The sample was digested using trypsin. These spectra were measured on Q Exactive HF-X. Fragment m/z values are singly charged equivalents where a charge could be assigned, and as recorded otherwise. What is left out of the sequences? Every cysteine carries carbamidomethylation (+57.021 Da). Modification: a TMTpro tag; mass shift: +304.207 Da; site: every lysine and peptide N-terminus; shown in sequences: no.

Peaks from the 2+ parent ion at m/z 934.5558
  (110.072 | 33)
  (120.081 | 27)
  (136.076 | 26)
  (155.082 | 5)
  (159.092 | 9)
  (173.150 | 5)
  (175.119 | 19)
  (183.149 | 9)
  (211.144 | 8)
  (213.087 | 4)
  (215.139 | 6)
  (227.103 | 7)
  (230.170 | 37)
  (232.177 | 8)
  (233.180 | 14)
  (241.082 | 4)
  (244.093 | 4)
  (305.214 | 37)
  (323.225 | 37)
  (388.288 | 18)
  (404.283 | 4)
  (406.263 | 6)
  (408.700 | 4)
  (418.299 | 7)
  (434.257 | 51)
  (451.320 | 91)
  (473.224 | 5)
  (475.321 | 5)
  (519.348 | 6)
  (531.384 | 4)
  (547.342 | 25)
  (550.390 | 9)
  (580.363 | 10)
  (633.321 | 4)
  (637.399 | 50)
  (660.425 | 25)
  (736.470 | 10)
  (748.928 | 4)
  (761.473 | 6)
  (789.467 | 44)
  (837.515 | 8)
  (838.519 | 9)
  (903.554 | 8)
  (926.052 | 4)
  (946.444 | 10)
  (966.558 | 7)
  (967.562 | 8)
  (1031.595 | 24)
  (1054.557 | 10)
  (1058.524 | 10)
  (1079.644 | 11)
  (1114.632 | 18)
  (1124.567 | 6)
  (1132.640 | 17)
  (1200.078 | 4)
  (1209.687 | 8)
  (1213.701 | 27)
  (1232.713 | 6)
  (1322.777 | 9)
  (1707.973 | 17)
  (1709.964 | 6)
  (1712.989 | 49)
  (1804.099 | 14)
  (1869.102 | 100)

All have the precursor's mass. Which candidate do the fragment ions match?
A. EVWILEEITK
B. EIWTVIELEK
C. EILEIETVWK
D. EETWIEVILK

(C)
In terms of matched b and y ions, the counts are 2 for A, 4 for B, 12 for C and 2 for D.

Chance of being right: 99%
Fragment matches:
m/z 159.092: imm(W)
m/z 305.214: cleaved tag
m/z 406.263: a1
m/z 434.257: b1
m/z 451.320: y1
m/z 473.224: internal-EIET
m/z 519.348: a2
m/z 547.342: b2
m/z 637.399: y2
m/z 660.425: b3
m/z 736.470: y3
m/z 761.473: a4
m/z 789.467: b4
m/z 837.515: y4
m/z 966.558: y5
m/z 1031.595: b6
m/z 1079.644: y6
m/z 1114.632: b7-H2O
m/z 1132.640: b7
m/z 1213.701: b8-H2O